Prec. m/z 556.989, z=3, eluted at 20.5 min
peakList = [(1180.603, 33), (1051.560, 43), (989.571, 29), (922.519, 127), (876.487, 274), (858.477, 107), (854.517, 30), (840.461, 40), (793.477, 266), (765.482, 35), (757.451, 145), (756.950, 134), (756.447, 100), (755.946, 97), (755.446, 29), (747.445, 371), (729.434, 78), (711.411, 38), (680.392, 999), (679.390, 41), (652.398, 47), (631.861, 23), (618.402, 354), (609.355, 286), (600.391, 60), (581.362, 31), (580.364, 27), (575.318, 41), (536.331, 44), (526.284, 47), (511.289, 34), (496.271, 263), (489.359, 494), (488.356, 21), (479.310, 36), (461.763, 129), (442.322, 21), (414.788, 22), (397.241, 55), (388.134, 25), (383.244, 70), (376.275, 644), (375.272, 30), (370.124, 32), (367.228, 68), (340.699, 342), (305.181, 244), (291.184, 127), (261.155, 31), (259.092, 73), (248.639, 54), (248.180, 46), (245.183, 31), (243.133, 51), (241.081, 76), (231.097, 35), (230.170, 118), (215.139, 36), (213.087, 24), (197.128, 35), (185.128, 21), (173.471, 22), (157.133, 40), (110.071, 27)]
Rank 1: (+229.16)-HELAIEEELK(+229.16) 0.99
Modified residues: a TMT 6/10/11-plex tag on the N-terminus and a TMT 6/10/11-plex tag on K10 | Chemical formula: C69[13C]8H127N15[15N]2O23 | Calculated monoisotopic mass: 1667.9500 Da | Intensity explained: 82% | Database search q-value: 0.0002 | Protein: Prefoldin subunit 4 (CTHT_0006460, G0RYF0) | Taxon: Chaetomium thermophilum | Residues whose order the peaks leave open: none
Matched peaks: immonium H 110.071, internal LA-CO 157.133, internal LA 185.128, internal EL-CO 215.139, tag ion 230.170, internal EE-CO 231.097, internal EE-H2O 241.081, internal EL 243.133, y2 2+ 245.183, b2 2+ 248.639, internal EE 259.092, b3 2+ 305.181, b4 2+ 340.699, b1 367.228, internal EEE-H2O 370.124, y1 376.275, internal EEE 388.134, b5 2+ 397.241, b6 2+ 461.763, y2 489.359, b2 496.271, b7 2+ 526.284, a3 581.362, y3-H2O 600.391, b3 609.355, y3 618.402, a4 652.398, b4 680.392, y4-H2O 729.434, y4 747.445, a5 765.482, b5 793.477, y5-H2O 858.477, y5 876.487, b6 922.519, y6 989.571, b7 1051.560, b8 1180.603

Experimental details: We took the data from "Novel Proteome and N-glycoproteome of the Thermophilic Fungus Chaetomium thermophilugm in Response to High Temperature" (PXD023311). Sample organism: Thermochaetoides thermophila. Sample details: strain: CGMCC 3.17990; material: mycelium; medium: CCM medium; time: 3 days growth; temperature: 30, 50 and 55 °C mixed in one TMT set; fraction: 3. The peptides result from digestion with trypsin. The mass spectrometer used was Q Exactive Plus, with HCD as the fragmentation method.